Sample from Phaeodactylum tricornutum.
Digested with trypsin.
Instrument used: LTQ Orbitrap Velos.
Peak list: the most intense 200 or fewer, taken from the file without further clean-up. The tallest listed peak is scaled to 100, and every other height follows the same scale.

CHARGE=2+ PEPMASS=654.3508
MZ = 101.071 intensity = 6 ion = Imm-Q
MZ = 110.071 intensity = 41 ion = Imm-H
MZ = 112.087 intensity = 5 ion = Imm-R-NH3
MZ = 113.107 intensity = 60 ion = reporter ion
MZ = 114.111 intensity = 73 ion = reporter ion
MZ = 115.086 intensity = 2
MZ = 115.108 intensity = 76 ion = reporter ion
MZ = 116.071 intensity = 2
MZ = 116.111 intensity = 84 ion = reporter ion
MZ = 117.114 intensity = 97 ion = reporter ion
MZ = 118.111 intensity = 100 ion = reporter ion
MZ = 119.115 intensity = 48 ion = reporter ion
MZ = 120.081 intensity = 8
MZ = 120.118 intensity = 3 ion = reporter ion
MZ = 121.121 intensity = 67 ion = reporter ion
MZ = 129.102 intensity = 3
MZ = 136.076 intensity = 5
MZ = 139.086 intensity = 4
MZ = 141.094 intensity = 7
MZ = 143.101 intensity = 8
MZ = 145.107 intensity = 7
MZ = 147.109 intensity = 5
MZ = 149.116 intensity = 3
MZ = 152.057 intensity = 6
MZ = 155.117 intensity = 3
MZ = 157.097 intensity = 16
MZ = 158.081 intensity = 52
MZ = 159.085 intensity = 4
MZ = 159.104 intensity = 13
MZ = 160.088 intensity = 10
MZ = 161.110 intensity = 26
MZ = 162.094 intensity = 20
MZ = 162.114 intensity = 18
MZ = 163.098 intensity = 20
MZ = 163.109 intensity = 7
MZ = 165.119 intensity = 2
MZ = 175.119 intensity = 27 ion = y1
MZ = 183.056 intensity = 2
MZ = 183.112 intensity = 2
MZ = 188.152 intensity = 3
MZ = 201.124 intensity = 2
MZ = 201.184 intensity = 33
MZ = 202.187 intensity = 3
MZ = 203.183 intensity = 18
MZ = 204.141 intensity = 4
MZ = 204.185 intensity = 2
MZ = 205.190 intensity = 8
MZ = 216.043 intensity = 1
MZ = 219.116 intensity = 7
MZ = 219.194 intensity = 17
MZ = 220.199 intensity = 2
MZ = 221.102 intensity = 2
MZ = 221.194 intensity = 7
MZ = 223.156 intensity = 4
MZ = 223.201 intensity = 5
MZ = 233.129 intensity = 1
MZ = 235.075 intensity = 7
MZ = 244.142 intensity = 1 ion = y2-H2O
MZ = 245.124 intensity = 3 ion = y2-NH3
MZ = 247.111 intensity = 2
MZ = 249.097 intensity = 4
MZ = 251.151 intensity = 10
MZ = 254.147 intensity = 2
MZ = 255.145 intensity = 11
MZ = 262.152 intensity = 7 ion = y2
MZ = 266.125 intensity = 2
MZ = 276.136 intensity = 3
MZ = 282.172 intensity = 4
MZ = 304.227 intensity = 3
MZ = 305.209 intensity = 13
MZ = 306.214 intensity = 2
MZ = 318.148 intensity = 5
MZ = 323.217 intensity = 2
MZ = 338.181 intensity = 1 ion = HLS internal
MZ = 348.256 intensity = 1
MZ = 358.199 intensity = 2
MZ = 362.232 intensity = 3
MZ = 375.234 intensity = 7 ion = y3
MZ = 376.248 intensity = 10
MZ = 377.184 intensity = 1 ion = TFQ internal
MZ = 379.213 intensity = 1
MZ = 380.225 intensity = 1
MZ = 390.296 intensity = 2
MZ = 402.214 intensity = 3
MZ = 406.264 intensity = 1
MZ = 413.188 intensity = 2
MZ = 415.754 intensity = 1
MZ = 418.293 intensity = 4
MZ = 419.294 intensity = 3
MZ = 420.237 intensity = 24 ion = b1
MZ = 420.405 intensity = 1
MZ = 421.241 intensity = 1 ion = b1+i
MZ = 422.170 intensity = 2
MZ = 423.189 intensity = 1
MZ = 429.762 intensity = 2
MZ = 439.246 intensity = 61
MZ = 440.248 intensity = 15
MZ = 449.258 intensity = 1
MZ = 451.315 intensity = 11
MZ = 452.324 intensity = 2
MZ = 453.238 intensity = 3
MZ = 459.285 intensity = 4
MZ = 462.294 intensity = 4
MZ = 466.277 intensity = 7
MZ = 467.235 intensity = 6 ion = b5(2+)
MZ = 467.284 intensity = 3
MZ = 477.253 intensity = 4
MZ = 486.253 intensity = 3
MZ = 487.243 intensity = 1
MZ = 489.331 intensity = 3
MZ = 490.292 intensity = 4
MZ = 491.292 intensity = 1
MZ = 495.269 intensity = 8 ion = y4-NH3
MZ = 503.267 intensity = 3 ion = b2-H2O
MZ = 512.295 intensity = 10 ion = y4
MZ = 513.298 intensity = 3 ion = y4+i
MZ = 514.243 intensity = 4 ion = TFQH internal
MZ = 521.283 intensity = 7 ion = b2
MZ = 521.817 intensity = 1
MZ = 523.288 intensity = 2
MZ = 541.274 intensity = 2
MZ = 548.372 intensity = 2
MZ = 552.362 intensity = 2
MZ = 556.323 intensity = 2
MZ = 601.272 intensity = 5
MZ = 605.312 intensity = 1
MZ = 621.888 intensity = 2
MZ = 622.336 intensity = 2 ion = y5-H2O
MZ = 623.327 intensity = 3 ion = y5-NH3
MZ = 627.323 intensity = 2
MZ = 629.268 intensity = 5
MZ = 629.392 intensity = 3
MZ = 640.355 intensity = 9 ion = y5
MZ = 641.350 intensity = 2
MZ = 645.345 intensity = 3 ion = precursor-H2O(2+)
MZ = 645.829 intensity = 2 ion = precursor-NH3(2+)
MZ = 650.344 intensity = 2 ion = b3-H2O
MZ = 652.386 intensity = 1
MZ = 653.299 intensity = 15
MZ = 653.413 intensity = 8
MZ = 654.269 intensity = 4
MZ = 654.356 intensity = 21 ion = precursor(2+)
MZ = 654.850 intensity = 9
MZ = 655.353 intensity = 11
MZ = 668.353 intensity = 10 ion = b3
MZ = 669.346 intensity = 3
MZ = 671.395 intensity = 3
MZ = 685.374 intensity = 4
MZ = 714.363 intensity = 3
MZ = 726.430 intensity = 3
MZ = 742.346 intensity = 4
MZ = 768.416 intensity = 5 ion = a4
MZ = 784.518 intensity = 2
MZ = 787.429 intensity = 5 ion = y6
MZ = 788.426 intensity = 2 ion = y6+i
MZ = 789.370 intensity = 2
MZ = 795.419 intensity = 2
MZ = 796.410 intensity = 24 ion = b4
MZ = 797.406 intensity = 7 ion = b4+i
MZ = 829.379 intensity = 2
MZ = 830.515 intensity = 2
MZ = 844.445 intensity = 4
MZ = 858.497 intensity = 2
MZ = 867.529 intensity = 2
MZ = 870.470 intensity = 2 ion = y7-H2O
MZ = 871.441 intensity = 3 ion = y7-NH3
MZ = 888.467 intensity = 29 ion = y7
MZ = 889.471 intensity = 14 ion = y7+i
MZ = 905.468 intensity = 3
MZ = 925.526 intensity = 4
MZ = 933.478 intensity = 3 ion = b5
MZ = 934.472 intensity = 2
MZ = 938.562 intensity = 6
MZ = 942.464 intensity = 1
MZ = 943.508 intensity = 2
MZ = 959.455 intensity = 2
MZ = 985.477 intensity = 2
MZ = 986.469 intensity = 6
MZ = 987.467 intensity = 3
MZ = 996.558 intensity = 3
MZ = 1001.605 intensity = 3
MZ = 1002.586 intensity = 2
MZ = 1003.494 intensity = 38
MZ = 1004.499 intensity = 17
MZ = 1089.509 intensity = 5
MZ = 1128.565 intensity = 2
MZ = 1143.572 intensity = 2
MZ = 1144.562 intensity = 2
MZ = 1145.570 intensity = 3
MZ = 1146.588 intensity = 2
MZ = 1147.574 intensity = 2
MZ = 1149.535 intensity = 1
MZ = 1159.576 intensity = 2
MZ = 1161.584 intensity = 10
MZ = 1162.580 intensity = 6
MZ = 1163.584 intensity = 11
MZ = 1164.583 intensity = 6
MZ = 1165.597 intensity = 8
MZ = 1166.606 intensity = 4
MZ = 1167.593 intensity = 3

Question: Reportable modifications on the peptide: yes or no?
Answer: Yes, modified as follows: an iTRAQ 8-plex tag on the N-terminus.

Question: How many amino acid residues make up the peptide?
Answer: Peptide length = 8 residues.

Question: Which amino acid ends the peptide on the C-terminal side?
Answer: Arginine (R)

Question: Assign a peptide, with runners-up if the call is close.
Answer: (+304.21)-DTFQHLSR
Confidence: confident, 99%

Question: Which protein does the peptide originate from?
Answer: Uncharacterized protein (Rab2, B7G5M5), residues 93 to 100.

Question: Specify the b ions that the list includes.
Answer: b1, b2, b3, b4 and b5.

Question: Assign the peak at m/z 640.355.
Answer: The peak at m/z 640.355 belongs to y5, i.e. the last 5 residues (QHLSR), charge 1+.

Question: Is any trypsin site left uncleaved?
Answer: Zero missed sites.